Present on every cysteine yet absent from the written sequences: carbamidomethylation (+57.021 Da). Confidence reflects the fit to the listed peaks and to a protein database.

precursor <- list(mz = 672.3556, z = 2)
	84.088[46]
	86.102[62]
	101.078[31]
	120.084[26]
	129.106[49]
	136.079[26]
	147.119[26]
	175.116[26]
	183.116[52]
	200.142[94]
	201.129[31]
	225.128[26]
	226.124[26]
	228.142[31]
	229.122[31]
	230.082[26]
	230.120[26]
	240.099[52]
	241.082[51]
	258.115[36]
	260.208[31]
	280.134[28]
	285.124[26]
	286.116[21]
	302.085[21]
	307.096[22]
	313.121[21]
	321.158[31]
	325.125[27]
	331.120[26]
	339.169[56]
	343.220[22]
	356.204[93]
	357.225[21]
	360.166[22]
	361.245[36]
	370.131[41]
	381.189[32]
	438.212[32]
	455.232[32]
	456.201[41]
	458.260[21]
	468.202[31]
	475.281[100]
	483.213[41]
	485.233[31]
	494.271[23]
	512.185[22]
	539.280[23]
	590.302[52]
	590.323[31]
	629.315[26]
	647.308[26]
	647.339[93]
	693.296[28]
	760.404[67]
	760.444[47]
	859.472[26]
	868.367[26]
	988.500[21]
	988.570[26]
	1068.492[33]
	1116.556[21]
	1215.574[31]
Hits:
  NLQEVLGDNTLK | 99%
Modified residues: none; Formula: C57H98N16O21; Calculated monoisotopic mass: 1342.7092 Da; Matched intensity: 37%; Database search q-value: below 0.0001; Protein match: Pyridine nucleotide-disulfide oxidoreductase (BB451_03740, A0AB73QG67); Neutral mass: 1342.697 Da; Residues the ladder does not order: N1-L2, T10-L11
Annotated peaks: y(1) 147.119 | a(2) 200.142 | b(2) 228.142 | internal DNT 331.120 | b(3)-NH3 339.169 | y(3)-H2O 343.220 | b(3) 356.204 | y(3) 361.245 | y(4)-NH3 458.260 | b(4)-NH3 468.202 | y(4) 475.281 | b(4) 485.233 | y(5) 590.323 | y(6)-H2O 629.315 | y(6) 647.339 | y(7) 760.404 | y(8) 859.472 | y(9) 988.500 | y(10) 1116.556

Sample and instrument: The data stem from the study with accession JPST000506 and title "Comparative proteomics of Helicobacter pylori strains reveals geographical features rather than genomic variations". Proteins were subjected to digestion with trypsin.